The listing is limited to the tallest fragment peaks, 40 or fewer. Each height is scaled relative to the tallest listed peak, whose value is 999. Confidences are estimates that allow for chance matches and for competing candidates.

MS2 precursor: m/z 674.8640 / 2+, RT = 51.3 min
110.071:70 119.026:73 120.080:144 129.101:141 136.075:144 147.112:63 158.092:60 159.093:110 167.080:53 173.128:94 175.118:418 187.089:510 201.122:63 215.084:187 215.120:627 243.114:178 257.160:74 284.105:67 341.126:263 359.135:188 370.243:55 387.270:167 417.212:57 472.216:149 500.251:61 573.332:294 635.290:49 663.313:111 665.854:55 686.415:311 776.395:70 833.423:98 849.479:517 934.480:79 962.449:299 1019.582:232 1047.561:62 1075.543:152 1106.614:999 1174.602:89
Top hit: none found

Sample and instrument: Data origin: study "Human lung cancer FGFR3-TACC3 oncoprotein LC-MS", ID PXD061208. The sample was taken from Homo sapiens. Recorded for this sample: strain: A549; material: cell lysate immunoprecipitate; extract: anti-FLAG immunoprecipitation. Proteins were proteolysed with trypsin. For these measurements the instrument was Orbitrap Exploris 480 and fragmentation was done by HCD.